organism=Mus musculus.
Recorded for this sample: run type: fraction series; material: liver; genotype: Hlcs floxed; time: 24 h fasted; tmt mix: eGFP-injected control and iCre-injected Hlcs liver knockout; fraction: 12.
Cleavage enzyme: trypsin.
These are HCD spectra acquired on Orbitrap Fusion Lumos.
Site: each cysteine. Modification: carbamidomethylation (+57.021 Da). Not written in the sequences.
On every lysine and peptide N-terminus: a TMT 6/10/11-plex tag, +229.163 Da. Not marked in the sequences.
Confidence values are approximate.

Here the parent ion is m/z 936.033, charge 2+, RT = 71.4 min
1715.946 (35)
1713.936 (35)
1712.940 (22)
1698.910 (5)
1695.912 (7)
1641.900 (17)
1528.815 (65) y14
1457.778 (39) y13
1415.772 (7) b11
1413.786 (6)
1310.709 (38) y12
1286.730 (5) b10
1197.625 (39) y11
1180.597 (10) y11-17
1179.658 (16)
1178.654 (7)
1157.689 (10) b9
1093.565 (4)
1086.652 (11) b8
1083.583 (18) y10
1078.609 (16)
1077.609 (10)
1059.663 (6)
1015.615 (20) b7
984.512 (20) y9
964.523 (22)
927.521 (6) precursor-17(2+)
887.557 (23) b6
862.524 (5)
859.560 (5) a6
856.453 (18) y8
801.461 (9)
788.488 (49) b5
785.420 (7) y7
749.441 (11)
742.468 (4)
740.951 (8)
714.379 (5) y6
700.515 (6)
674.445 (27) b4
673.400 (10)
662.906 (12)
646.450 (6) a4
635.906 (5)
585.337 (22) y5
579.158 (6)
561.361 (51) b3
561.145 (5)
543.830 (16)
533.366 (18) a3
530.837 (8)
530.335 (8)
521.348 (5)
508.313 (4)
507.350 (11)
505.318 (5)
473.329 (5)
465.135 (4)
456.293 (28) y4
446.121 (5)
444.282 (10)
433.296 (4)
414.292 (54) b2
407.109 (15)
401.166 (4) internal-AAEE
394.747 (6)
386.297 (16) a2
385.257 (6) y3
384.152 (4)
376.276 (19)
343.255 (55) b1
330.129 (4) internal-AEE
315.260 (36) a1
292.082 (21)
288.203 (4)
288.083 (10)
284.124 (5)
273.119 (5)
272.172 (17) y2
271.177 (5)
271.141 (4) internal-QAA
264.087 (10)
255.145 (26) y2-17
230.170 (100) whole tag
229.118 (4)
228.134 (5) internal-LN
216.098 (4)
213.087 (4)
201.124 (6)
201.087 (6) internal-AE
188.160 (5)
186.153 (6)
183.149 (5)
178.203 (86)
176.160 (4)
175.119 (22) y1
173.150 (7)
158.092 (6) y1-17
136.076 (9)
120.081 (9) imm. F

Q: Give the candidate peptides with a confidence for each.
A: LAFLNVQAAEEALPR
Match confidence: 99%

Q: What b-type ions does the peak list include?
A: b1, b2, b3, b4, b5, b6, b7, b8, b9, b10 and b11.

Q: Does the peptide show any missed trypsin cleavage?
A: Missed cleavages: none.